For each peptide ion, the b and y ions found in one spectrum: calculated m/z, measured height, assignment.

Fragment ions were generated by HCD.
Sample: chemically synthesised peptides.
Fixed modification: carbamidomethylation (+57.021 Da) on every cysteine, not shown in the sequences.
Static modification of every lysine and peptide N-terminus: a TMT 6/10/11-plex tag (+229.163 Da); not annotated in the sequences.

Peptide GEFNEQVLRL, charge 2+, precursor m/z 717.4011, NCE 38
'132.102','30' "y1"
'287.192','270' "b1"
'288.203','250' "y2"
'401.287','130' "y3"
'416.234','809' "b2"
'500.355','120' "y4"
'563.303','350' "b3"
'628.414','500' "y5"
'651.854','500' "b9^2"
'677.346','659' "b4"
'757.457','130' "y6"
'806.388','819' "b5"
'871.500','130' "y7"
'934.447','999' "b6"
'1018.568','370' "y8"
'1033.515','490' "b7"
'1146.599','210' "b8"
'1147.611','160' "y9"

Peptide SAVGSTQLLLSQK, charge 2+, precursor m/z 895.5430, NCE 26
'317.202','300' "b1"
'376.276','539' "y1"
'388.239','440' "b2"
'487.308','909' "b3"
'504.334','410' "y2"
'544.329','240' "b4"
'591.366','999' "y3"
'631.361','260' "b5"
'704.450','659' "y4"
'732.409','220' "b6"
'737.446','30' "y12^2"
'817.534','490' "y5"
'860.468','390' "b7"
'930.619','340' "y6"
'973.552','470' "b8"
'1058.677','200' "y7"
'1086.636','529' "b9"
'1159.725','170' "y8"
'1199.720','569' "b10"
'1246.757','160' "y9"
'1286.752','220' "b11"
'1303.778','689' "y10"
'1402.847','220' "y11"
'1414.810','110' "b12"
'1473.884','170' "y12"

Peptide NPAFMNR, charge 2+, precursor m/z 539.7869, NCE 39
'175.119','789' "y1"
'284.139','20' "y4^2"
'289.162','90' "y2"
'344.213','999' "b1"
'368.184','20' "y6^2"
'420.202','80' "y3"
'441.266','150' "b2"
'512.303','749' "b3"
'567.271','120' "y4"
'638.308','100' "y5"
'659.371','509' "b4"
'735.361','599' "y6"
'790.412','80' "b5"

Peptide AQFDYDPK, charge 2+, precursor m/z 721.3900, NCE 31
'301.207','60' "b1"
'376.276','20' "y1"
'429.266','60' "b2"
'473.328','999' "y2"
'576.334','30' "b3"
'588.355','10' "y3"
'691.361','150' "b4"
'751.419','60' "y4"
'854.425','30' "b5"
'866.446','20' "y5"
'969.452','789' "b6"
'1013.514','30' "y6"
'1141.573','20' "y7"

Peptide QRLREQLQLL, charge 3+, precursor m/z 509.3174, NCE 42
'132.102','709' "y1"
'245.186','159' "y2"
'392.261','203' "b4^2"
'456.782','608' "b5^2"
'506.811','333' "y8^2"
'520.812','724' "b6^2"
'577.354','999' "b7^2"
'641.383','536' "b8^2"

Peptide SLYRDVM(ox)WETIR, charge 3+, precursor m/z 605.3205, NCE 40
'175.119','999' "y1"
'288.203','160' "y2"
'317.202','200' "b1"
'375.229','150' "b4^2"
'389.251','320' "y3"
'430.286','480' "b2"
'432.742','579' "b5^2"
'482.277','130' "b6^2"
'518.293','280' "y4"
'555.794','110' "b7^2"
'593.350','290' "b3"
'648.834','60' "b8^2"
'704.373','430' "y5"
'713.355','90' "b9^2"
'763.879','40' "b10^2"
'820.421','40' "b11^2"
'851.408','30' "y6"
'864.478','40' "b5"
'963.546','20' "b6"

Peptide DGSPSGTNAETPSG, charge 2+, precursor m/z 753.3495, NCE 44
'163.071','180' "y2"
'260.124','999' "y3"
'345.197','290' "b1"
'361.172','60' "y4"
'402.219','200' "b2"
'489.251','969' "b3"
'673.335','290' "b5"
'730.357','200' "b6"
'831.405','190' "b7"
'945.448','350' "b8"
'1016.485','70' "b9"
'1145.527','100' "b10"

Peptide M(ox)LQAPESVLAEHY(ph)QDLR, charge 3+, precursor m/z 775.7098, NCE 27
'175.119','130' "y1"
'288.203','999' "y2"
'456.192','120' "y6^2"
'520.714','50' "y7^2"
'556.232','130' "y8^2"
'612.774','170' "y9^2"
'618.348','60' "b3"
'689.385','210' "b4"
'705.824','40' "y11^2"
'774.318','110' "y5"
'818.872','70' "y13^2"
'897.920','30' "b13^2"
'911.377','100' "y6"
'915.481','60' "b6"
'1002.513','60' "b7"
'1019.463','949' "b15^2"
'1101.581','70' "b8"
'1111.457','140' "y8"
'1214.665','40' "b9"
'1224.541','60' "y9"

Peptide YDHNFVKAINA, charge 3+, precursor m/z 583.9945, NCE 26
'204.098','139' "y2"
'317.182','46' "y3"
'323.163','209' "b3^2"
'380.185','999' "b4^2"
'388.219','23' "y4"
'453.719','906' "b5^2"
'503.253','279' "b6^2"
'508.260','163' "b2"
'621.861','23' "y9^2"
'645.319','302' "b3"
'681.882','441' "b7^2"
'717.401','302' "b8^2"
'745.477','558' "y5"
'759.362','70' "b4"
'773.943','325' "b9^2"
'844.545','372' "y6"
'906.431','23' "b5"
'991.614','209' "y7"
'1105.657','46' "y8"